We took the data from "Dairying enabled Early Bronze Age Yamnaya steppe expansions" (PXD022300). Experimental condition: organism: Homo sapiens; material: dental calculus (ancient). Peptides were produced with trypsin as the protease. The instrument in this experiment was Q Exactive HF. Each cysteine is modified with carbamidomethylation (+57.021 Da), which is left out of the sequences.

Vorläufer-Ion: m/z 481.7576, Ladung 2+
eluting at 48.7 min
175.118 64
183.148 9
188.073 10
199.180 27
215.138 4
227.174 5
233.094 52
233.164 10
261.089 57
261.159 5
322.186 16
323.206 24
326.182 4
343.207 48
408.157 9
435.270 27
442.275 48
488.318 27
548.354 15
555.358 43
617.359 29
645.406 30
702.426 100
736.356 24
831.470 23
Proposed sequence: MEFLVPAR - 0.90
Modified residues: none
Molecular formula: C44H71N11O11S
Monoisotopic mass: 961.5055 Da
Mass error: -5.1 ppm
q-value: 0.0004
Precursor neutral mass: 961.501 Da
Assignments: y1+ +R 175.118; y3+ +PA 343.207; y4+ +V 442.275; y5+ +L 555.358; y6+ +F 702.426; y7+ +E 831.470; b2+ +ME 261.089; b3+ +F 408.157; y3-NH3+ 326.182; a2+ 233.094; int(FL-CO) 233.164; int(FL) 261.159